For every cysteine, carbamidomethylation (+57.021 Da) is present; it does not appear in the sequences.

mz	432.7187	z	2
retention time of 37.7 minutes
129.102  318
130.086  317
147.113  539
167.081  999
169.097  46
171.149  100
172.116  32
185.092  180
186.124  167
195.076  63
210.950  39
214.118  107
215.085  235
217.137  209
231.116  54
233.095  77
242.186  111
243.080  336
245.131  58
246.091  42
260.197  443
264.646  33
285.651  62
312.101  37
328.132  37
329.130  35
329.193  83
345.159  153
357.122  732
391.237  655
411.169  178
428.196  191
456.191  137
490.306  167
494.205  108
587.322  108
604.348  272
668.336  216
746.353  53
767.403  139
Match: EMNVMLK, probability 0.99
PTMs: none
Theoretical neutral mass: 863.4245 Da
Error: -1.9 ppm
Share of listed intensity explained: 64%
Bond coverage: 5 of 6
Taxon: Homo sapiens
Measured neutral mass: 863.423 Da
Order not shown by the fragments: E1-M2
Interpreted peaks: y1 (147.11), y2 (260.20), y3 (391.24), y4 (490.31), y5 (604.35), y1-H2O (129.10), y1-NH3 (130.09), y2-H2O (242.19), y5-NH3 (587.32), b2-H2O (243.08), b3-H2O (357.12), b4-H2O (456.19), a2 (233.10), internal NV-CO (186.12), internal NV (214.12), internal ML-CO (217.14), internal VM (231.12), internal ML (245.13), internal MN (246.09), internal MNV (345.16)

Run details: organism=Homo sapiens. MS/MS fragmentation: HCD.